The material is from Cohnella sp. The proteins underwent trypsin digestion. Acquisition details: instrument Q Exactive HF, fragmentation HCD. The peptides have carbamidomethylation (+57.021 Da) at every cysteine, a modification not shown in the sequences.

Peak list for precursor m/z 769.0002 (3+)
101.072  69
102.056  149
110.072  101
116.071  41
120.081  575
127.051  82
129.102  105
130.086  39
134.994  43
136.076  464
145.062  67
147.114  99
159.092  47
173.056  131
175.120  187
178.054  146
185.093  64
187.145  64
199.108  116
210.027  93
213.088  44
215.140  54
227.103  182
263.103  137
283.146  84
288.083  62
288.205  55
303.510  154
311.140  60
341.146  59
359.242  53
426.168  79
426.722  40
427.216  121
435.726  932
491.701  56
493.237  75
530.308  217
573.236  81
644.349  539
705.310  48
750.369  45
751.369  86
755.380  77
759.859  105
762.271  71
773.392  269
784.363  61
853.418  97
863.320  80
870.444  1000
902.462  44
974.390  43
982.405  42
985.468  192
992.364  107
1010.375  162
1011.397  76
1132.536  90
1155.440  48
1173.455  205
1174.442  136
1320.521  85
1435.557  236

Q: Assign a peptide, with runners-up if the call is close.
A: {"GDDSSYHTFYFDPENGNAIR": 0.99}

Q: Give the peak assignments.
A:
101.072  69 none
102.056  149 immonium E
110.072  101 immonium H
116.071  41 none
120.081  575 immonium F
127.051  82 none
129.102  105 none
130.086  39 none
134.994  43 none
136.076  464 immonium Y
145.062  67 a(2)
147.114  99 none
159.092  47 none
173.056  131 b(2)
175.120  187 y(1)
178.054  146 none
185.093  64 internal DP-CO
187.145  64 none
199.108  116 internal PE-CO
210.027  93 none
213.088  44 internal DP
215.140  54 none
227.103  182 internal PE
263.103  137 internal FD
283.146  84 internal FY-CO
288.083  62 b(3)
288.205  55 y(2)
303.510  154 none
311.140  60 internal FY
341.146  59 internal PEN
359.242  53 y(3)
426.168  79 internal YFD
426.722  40 y(8)-H2O++
427.216  121 y(8)-NH3++
435.726  932 y(8)++
491.701  56 none
493.237  75 y(9)++
530.308  217 y(5)
573.236  81 internal FYFD
644.349  539 y(6)
705.310  48 none
750.369  45 none
751.369  86 none
755.380  77 y(7)-H2O
759.859  105 none
762.271  71 b(7)
773.392  269 y(7)
784.363  61 none
853.418  97 y(8)-NH3
863.320  80 b(8)
870.444  1000 y(8)
902.462  44 none
974.390  43 none
982.405  42 none
985.468  192 y(9)
992.364  107 b(9)-H2O
1010.375  162 b(9)
1011.397  76 none
1132.536  90 y(10)
1155.440  48 b(10)-H2O
1173.455  205 b(10)
1174.442  136 none
1320.521  85 b(11)
1435.557  236 b(12)

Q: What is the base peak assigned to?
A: m/z 870.444 is assigned as y(8), that is, the last 8 residues (PENGNAIR), charge 1+.

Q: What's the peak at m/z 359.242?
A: The ion observed at m/z 359.242 is y(3). It represents the last 3 residues (AIR), charge 1+.